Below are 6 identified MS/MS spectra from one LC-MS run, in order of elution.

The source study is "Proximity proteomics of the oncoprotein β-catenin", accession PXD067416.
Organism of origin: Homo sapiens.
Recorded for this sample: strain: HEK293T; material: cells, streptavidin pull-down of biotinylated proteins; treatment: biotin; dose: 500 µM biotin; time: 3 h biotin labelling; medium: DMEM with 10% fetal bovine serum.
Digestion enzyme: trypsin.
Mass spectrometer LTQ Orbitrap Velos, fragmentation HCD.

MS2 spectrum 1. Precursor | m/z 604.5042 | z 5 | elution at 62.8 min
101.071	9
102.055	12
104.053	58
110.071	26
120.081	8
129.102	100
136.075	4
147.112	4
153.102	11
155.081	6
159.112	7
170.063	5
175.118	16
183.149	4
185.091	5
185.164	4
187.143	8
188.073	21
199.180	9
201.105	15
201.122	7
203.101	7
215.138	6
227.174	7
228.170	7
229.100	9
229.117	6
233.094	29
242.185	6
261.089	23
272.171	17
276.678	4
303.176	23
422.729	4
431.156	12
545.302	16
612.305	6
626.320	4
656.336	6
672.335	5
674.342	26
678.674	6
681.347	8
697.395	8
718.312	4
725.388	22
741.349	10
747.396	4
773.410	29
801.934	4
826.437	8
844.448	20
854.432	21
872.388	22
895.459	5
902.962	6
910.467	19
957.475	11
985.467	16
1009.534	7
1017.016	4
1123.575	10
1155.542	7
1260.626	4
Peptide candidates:
  MEVDRSPGLPMSDLKTHNVHVEIEQR via the M+1 peak - near certain, 99%
Intensity explained: 56%
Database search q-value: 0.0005
Neutral mass: 3017.485 Da (M+1 peak)
Annotated peaks:
101.071,imm(Q)
102.055,imm(E)
104.053,imm(M)
110.071,imm(H)
155.081,internal PG
175.118,y1
185.091,internal SP
201.105,internal PM-CO
201.122,internal EV-CO
229.100,internal PM
229.117,internal EV
233.094,a2
242.185,internal LK
261.089,b2
303.176,y2
431.156,internal PMSD
545.302,y4
656.336,y5-H2O
672.335,y11-H2O^2
674.342,y5
681.347,y11^2
718.312,b6
773.410,y6
801.934,y13^2
872.388,b8
902.962,y15^2
910.467,y7
957.475,a9
985.467,b9
1009.534,y8
1017.016,y17^2
1123.575,y9
1260.626,y10

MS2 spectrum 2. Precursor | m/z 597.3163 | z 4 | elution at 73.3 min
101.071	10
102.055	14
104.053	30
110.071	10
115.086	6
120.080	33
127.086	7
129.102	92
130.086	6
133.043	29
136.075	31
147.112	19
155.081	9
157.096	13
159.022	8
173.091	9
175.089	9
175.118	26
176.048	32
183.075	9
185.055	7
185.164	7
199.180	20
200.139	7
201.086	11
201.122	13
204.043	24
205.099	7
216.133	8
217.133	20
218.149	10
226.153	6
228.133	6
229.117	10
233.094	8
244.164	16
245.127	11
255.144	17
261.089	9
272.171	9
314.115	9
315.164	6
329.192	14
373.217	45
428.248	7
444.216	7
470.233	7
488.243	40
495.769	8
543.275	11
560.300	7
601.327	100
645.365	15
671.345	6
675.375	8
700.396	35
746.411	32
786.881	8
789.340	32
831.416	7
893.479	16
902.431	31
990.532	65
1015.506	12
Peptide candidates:
  KADLDMDLLNSKNNLVIDTPR via the M+1 peak - very likely, 90%
Intensity explained: 37%
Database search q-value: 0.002
Neutral mass: 2385.236 Da (M+1 peak)
Annotated peaks:
104.053,imm(M)
175.118,y1
200.139,b2
255.144,y2-NH3
272.171,y2
315.164,b3
373.217,y3
428.248,b4
444.216,internal NSKN
470.233,y4-H2O
488.243,y4
543.275,b5
601.327,y5
700.396,y6
786.881,b14^2
789.340,b7
902.431,b8
1015.506,b9

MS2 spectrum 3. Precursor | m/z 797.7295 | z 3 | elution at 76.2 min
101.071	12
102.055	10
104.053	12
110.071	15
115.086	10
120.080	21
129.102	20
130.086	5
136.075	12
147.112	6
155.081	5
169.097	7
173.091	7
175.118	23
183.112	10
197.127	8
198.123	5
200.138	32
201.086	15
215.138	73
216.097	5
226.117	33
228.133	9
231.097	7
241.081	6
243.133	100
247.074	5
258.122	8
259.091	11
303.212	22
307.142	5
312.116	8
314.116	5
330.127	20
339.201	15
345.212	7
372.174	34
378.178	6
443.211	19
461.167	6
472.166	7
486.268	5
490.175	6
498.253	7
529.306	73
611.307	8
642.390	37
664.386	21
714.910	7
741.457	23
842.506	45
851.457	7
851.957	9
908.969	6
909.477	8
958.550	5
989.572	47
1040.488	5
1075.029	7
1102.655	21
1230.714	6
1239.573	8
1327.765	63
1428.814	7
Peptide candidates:
  IEEAMDGSETPQLFTVLPEKR via the M+1 peak - very likely, 90%
Intensity explained: 79%
Neutral mass: 2390.167 Da (M+1 peak)
Annotated peaks:
101.071,imm(Q)
102.055,imm(E)
104.053,imm(M)
120.080,imm(F)
173.091,internal EA-CO
175.118,y1
198.123,internal PQ-CO
201.086,internal EA
215.138,a2
226.117,internal PQ
231.097,internal ET
241.081,internal EE-H2O
243.133,b2
247.074,internal MD
259.091,internal EE
303.212,y2
312.116,internal EEA-H2O
330.127,internal EEA
339.201,internal PQL
372.174,b3
443.211,b4
461.167,internal EEAM
486.268,internal PQLF
529.306,y4
642.390,y5
664.386,y11^2
714.910,y12^2
741.457,y6
842.506,y7
851.457,y15^2
851.957,y15^2 iso1
908.969,y16^2
909.477,y16^2 iso1
989.572,y8
1102.655,y9
1230.714,y10
1327.765,y11
1428.814,y12

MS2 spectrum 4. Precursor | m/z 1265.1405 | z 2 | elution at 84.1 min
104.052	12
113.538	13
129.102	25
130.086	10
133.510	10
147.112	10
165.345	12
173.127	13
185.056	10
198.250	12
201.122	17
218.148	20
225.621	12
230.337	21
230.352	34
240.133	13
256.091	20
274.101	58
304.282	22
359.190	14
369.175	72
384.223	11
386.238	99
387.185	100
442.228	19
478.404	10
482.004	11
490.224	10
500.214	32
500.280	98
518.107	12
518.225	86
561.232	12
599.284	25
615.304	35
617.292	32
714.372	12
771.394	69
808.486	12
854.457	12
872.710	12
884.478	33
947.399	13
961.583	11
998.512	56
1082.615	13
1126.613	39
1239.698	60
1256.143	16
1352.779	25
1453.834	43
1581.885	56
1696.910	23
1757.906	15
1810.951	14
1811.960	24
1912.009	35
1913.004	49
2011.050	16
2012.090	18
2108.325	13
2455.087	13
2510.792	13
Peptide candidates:
  DASLMVTNDGATILKNIGVDNPAAK via the M+1 peak - near certain, 99%
Intensity explained: 80%
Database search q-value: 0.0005
Neutral mass: 2528.266 Da (M+1 peak)
Annotated peaks:
104.052,imm(M)
129.102,y1-H2O
130.086,y1-NH3
147.112,y1
201.122,y2-NH3
218.148,y2
240.133,internal PAA
256.091,b3-H2O
274.101,b3
359.190,a4
369.175,b4-H2O
384.223,internal NIGV
386.238,y4
387.185,b4
490.224,a5
500.214,b5-H2O
500.280,y5
518.225,b5
599.284,b6-H2O
615.304,y6
617.292,b6
714.372,y7
771.394,y8
884.478,y9
947.399,b9
998.512,y10
1126.613,y11
1239.698,y12
1256.143,precursor-NH3^2
1352.779,y13
1453.834,y14
1581.885,y16
1696.910,y17
1757.906,b17
1810.951,y18
1811.960,y18 iso1
1912.009,y19
1913.004,y19 iso1

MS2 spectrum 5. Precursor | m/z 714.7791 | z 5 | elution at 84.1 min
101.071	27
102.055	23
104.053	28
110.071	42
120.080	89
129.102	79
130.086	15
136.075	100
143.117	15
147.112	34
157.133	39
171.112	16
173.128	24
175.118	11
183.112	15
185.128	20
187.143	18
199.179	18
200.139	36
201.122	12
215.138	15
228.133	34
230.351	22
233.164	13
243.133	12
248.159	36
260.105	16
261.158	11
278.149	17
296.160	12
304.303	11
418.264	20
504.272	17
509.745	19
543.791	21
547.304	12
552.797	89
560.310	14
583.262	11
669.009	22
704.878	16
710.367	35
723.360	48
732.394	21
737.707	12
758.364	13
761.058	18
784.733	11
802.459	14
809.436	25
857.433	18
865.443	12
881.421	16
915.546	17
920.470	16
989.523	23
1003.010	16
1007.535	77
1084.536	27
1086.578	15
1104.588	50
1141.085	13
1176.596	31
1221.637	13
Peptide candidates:
  LNSHMNALHLGSQANRLFYLALPPTVYEAVTK via the M+1 peak - near certain, 99%
Intensity explained: 81%
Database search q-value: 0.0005
Neutral mass: 3568.859 Da (M+1 peak)
Annotated peaks:
101.071,imm(Q)
102.055,imm(E)
104.053,imm(M)
110.071,imm(H)
120.080,imm(F)
129.102,y1-H2O
130.086,y1-NH3
136.075,imm(Y)
143.117,internal LG-CO
147.112,y1
157.133,internal AL-CO
171.112,internal LG
185.128,internal AL
200.139,a2
201.122,y4-NH3^2
228.133,b2
233.164,internal LF-CO
248.159,y2
261.158,internal LF
278.149,internal PPT-H2O
296.160,internal PPT
418.264,y4
504.272,y9^2
509.745,b9^2
543.791,y10-H2O^2
547.304,y5
552.797,y10^2
583.262,b5
669.009,b18^3
710.367,y6
723.360,b19^3
761.058,b20^3
784.733,b21^3
809.436,y7
881.421,b8
920.470,b17-H2O^2
989.523,y9-H2O
1003.010,b18^2
1007.535,y9
1084.536,b19^2
1086.578,y10-H2O
1104.588,y10
1141.085,b20^2
1176.596,b21^2

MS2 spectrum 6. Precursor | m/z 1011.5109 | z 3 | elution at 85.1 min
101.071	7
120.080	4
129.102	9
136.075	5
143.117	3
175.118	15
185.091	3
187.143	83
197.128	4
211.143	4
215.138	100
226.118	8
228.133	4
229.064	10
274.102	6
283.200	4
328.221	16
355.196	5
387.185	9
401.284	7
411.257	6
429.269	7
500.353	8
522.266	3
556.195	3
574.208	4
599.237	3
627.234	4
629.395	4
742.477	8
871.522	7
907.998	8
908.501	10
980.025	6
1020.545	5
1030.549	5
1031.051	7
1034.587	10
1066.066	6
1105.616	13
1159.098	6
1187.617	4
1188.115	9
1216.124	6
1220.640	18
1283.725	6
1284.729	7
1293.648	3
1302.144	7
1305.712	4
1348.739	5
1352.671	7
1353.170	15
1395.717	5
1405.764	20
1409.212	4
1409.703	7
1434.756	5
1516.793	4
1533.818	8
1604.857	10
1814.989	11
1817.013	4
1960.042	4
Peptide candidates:
  TLLTGDGGGEATGSPLAQGKDAYELEVLLR via the M+1 peak - very likely, 90%
Intensity explained: 83%
Neutral mass: 3031.511 Da (M+1 peak)
Annotated peaks:
101.071,imm(Q)
136.075,imm(Y)
175.118,y1
185.091,internal SP
187.143,a2
197.128,b2-H2O
211.143,internal PL
215.138,b2
274.102,internal TGD
328.221,b3
355.196,internal GSPL
387.185,internal LTGD
401.284,y3
411.257,b4-H2O
429.269,b4
500.353,y4
629.395,y5
742.477,y6
871.522,y7
907.998,y16^2
908.501,y16^2 iso1
980.025,y18^2
1030.549,y19^2
1031.051,y19^2 iso1
1034.587,y8
1066.066,y20^2
1105.616,y9
1159.098,y22^2
1187.617,y23^2
1188.115,y23^2 iso1
1216.124,y24^2
1220.640,y10
1302.144,y26^2
1348.739,y11
1352.671,y27^2
1353.170,y27^2 iso1
1405.764,y12
1409.212,y28^2
1409.703,y28^2 iso1
1516.793,y13-NH3
1533.818,y13
1604.857,y14
1814.989,y16